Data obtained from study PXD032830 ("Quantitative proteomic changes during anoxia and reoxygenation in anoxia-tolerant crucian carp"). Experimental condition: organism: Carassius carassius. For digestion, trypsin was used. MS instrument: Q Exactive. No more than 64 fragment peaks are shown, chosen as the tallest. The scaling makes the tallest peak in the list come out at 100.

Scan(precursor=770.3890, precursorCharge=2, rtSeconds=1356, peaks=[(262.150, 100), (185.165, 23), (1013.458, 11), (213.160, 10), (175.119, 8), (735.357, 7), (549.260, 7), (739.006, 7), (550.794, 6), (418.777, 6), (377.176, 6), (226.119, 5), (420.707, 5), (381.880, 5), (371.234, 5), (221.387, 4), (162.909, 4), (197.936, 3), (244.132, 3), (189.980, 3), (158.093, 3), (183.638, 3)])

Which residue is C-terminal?
Arginine, symbol R.

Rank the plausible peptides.
IVADKDYSVTAN[Deamidated]SR
Confidence: secure, 99%

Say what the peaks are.
y2 = 262.150, a2 = 185.165, y9 = 1013.458, b2 = 213.160, y1 = 175.119, y7 = 735.357, y5 = 549.260, y3 = 377.176, y1-17 = 158.093